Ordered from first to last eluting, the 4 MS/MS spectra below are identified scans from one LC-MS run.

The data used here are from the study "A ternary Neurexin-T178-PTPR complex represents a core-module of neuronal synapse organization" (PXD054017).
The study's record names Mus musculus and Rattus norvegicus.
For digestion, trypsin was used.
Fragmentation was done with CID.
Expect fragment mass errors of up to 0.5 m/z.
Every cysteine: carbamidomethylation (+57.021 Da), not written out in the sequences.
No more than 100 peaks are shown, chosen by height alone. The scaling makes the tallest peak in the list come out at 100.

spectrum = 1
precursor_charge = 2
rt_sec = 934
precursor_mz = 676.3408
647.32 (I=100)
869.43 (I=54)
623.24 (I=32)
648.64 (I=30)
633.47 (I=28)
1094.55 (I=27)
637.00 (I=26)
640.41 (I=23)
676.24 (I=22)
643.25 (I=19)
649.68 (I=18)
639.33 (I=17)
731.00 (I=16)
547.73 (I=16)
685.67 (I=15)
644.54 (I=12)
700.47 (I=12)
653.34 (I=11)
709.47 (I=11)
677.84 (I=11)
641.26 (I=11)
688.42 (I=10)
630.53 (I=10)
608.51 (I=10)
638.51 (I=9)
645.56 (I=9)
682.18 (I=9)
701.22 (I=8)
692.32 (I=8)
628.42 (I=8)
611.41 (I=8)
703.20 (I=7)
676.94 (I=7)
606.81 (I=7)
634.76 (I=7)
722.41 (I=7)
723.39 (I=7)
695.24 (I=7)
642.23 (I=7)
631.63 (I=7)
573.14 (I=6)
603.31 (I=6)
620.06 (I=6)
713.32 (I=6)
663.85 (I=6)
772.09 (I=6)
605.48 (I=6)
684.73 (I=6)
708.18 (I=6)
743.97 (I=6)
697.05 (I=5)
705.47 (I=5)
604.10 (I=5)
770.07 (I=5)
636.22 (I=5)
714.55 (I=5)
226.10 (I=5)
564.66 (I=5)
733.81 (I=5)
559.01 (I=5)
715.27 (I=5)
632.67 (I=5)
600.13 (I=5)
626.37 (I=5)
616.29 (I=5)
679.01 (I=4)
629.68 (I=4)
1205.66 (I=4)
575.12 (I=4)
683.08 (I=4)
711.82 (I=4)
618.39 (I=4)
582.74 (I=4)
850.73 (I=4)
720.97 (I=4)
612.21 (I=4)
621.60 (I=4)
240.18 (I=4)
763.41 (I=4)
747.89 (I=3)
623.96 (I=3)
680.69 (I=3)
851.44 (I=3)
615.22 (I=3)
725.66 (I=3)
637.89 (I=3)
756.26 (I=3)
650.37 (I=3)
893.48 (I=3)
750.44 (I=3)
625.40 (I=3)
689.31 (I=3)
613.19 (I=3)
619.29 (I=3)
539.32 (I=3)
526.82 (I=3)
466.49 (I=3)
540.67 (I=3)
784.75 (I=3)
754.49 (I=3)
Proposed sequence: KEPQPEPSPSQK (0.90)
Peak labels:
- b2-18, 240.18
- y10(2+), 547.73
- y6-18, 625.40
- y6, 643.25
- b6-17, 692.32
- b6, 709.47
- y8-18, 851.44
- y8, 869.43
- b8, 893.48
- y10, 1094.55

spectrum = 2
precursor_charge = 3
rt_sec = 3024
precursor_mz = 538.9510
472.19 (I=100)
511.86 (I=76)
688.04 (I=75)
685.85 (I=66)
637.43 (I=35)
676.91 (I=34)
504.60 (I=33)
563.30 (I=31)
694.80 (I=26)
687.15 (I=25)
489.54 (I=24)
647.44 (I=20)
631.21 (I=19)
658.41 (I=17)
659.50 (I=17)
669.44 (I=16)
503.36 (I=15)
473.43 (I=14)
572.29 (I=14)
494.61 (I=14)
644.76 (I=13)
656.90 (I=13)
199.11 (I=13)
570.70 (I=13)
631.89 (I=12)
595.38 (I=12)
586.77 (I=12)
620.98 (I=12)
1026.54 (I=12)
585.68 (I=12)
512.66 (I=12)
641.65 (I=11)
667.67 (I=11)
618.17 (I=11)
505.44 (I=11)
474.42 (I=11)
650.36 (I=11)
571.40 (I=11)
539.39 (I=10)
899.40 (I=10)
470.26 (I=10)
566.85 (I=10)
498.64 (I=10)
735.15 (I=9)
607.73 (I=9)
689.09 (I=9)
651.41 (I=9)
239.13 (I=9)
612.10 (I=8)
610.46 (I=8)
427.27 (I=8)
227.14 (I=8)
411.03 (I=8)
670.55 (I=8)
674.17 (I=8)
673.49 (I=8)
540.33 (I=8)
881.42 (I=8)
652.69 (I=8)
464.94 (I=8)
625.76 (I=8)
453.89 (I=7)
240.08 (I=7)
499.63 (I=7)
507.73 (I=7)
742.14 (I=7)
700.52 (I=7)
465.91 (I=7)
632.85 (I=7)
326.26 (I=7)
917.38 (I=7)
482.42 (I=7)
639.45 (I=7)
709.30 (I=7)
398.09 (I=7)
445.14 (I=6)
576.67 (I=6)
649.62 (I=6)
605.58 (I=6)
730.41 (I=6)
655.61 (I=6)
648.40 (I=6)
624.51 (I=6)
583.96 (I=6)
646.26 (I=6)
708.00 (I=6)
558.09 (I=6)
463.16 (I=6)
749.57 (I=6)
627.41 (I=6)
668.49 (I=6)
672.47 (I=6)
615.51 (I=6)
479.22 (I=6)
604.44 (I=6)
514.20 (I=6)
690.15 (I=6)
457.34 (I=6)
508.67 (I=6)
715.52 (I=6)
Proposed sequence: IIAELESGGSSVPPMK (0.90)
Peak labels:
- b2, 227.14
- b4, 427.27
- y4, 472.19
- b12-18(2+), 563.30
- y5, 571.40
- b12(2+), 572.29
- b13-18(2+), 612.10
- b13(2+), 620.98
- y6, 658.41
- b6 or b14(2+), 669.44
- y14-18(2+), 685.85
- y14(2+), 694.80
- b15(2+), 735.15

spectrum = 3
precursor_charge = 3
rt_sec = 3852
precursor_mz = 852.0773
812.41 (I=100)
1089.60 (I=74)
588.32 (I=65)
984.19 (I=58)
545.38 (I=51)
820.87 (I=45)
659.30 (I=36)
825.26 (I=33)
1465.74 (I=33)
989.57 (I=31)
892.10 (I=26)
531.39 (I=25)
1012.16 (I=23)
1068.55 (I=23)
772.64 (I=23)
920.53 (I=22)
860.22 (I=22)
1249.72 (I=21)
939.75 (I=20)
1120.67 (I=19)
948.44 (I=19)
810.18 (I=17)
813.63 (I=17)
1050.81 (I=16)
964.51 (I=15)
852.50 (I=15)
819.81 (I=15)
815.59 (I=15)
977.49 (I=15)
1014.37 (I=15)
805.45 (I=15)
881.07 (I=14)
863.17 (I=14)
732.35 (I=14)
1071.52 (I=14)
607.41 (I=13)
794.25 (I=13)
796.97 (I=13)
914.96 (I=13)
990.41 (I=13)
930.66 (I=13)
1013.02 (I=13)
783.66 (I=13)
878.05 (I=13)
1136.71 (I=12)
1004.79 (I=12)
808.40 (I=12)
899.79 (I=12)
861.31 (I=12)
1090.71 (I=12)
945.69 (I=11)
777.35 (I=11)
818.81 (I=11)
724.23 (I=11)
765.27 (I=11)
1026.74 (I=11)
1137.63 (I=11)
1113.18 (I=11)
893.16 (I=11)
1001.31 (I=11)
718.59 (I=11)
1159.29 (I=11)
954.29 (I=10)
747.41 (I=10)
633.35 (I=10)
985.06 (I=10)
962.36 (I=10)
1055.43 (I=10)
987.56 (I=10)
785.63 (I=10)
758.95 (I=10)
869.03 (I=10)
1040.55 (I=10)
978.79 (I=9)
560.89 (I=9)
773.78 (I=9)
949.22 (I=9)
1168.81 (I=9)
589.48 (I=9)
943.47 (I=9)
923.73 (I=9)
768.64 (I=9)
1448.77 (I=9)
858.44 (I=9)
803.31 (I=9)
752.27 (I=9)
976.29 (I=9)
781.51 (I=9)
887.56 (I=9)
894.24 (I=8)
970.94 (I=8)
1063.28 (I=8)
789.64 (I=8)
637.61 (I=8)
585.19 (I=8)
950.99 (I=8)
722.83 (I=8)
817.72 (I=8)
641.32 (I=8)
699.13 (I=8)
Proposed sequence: SPGEYVNIEFGSGQPGYLAGPATSR (0.90)
Peak labels:
- y5, 531.39
- y11(2+), 545.38
- y6, 588.32
- y6 isotope, 589.48
- b6, 633.35
- y7, 659.30
- b7, 747.41
- y16(2+), 783.66
- b17(2+), 892.10
- b19(2+), 984.19
- b9, 989.57
- b9 isotope, 990.41
- y11, 1089.60
- y11 isotope, 1090.71
- b10, 1136.71
- b10 isotope, 1137.63
- b14, 1465.74

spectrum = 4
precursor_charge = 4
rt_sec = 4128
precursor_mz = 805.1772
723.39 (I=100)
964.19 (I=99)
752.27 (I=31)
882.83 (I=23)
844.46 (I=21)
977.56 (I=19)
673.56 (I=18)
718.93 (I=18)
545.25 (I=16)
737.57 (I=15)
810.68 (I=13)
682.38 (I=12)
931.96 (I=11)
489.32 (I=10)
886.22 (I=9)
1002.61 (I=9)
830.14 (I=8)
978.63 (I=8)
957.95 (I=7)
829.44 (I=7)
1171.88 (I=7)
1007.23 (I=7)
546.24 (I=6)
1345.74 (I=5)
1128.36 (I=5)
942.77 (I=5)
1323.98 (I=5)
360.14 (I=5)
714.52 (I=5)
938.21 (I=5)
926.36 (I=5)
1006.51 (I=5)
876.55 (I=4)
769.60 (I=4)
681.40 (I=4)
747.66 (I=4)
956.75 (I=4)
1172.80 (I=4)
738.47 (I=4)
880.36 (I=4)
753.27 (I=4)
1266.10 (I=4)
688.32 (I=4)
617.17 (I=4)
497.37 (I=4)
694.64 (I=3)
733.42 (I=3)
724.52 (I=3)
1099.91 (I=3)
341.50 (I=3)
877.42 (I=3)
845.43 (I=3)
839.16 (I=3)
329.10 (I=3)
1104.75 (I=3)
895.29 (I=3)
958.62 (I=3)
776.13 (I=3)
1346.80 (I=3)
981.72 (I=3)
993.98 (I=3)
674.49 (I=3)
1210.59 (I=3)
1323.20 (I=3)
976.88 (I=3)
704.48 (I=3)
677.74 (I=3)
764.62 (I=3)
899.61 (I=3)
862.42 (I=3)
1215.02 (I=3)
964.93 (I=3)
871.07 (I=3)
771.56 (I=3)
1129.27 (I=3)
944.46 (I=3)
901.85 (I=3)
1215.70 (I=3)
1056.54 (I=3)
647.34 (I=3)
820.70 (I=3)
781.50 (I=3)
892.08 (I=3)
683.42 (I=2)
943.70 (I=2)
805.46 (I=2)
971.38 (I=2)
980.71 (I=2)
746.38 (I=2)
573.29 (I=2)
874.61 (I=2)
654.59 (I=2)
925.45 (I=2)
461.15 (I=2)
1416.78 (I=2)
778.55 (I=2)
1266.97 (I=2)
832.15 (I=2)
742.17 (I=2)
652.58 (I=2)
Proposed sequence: AAADPFDTSSGSVQLIAIKPSALPVVHPASDR (0.99)
Peak labels:
- b4, 329.10
- y9(2+), 489.32
- y5, 545.25
- y5 isotope, 546.24
- b6, 573.29
- y13(2+), 673.56
- y6, 682.38
- y6 isotope, 683.42
- b7, 688.32
- y14(2+), 737.57
- y22(3+), 752.27
- y24(3+), 810.68
- y25(3+), 844.46
- y26(3+), 882.83
- y17(2+), 886.22
- y27(3+), 931.96
- y28(3+), 964.19
- y9, 977.56
- y9 isotope, 978.63
- y29(3+) or b11-18, 1002.61
- y13, 1345.74
- y13 isotope, 1346.80